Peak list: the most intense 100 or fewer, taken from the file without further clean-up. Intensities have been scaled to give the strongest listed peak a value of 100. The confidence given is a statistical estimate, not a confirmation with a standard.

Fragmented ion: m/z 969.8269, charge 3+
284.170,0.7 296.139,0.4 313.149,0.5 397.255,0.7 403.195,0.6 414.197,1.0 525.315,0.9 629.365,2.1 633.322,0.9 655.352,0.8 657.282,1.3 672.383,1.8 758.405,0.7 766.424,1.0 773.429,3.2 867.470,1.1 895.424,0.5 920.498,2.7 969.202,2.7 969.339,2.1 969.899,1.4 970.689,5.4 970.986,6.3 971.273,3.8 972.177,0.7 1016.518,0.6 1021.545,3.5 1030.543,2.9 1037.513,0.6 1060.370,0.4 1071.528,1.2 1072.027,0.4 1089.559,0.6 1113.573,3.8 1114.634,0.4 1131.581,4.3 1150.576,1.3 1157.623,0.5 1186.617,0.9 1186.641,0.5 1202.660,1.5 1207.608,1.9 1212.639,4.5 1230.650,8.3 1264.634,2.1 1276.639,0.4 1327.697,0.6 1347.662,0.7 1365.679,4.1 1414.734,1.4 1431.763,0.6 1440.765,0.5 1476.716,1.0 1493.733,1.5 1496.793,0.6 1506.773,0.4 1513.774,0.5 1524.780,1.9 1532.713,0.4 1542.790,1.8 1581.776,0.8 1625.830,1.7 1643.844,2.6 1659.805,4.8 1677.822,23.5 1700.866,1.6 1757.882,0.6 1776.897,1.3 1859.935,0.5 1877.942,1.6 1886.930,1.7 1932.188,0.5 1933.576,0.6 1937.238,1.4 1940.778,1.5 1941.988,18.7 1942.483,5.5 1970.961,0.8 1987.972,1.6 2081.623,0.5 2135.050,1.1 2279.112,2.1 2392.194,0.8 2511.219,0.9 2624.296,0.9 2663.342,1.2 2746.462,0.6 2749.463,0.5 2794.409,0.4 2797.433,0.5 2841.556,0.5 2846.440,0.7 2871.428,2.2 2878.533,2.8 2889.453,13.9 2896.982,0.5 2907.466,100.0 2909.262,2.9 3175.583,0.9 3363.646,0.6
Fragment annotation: 284.17 is y2+, 397.26 is y3+, 525.32 is y4+, 672.38 is y5+, 773.43 is y6+, 920.50 is y7+, 1021.55 is y8+, 1207.61 is y10+, 1264.63 is y11+, 1365.68 is y12+, 1493.73 is y13+, 1677.82 is y15+, 1776.90 is y16+, 1877.94 is y17+, 1071.53 is y19++, 2279.11 is y20+, 2392.19 is y21+, 2663.34 is y24+, 403.20 is b4+, 629.37 is b6+, 766.42 is b7+, 867.47 is b8+, 1030.54 is b9+, 1131.58 is b10+, 1230.65 is b11+, 1327.70 is b12+, 1414.73 is b13+, 1542.79 is b14+, 1643.84 is b15+, 1700.87 is b16+, 1757.88 is b17+, 1886.93 is b18+, 1987.97 is b19+, 2135.05 is b20+, 2511.22 is b23+, 2624.30 is b24+, 655.35 is y5-NH3+, 1347.66 is y12-H2O+, 1476.72 is y13-NH3+, 1659.81 is y15-H2O+, 1859.94 is y17-H2O+, 1113.57 is b10-H2O+, 1212.64 is b11-H2O+, 1524.78 is b14-H2O+, 1625.83 is b15-H2O+, 1970.96 is b19-NH3+, 1202.66 is a11+, 2907.47 is parent+, 313.15 is internal PSQ, 414.20 is internal PSQT, 1072.03 is y19++ isotope
Candidate: PFGTLLHTYTVPSQTGGETFTFQIHK
Confidence in the match: 0.99
PTMs: none; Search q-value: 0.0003; Source protein: Histone acetyltransferase type B catalytic subunit (Hat1, Q8BY71); Protein positions: 135-160; Protein's organism: Mus musculus; Observed mass: 2906.459 Da

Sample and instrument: The sample under study is from Mus musculus. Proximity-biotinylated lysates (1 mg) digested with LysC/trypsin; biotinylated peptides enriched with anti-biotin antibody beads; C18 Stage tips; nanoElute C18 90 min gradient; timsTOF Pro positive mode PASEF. The sample: treatment: proximity-dependent biotinylation of Lima1 interactors; extract: anti-biotin antibody enrichment of biotinylated peptides. Cleavage enzyme: trypsin. MS instrument: timsTOF Pro. Processing: isotope clusters collapsed and converted to charge 1; other peaks left as measured.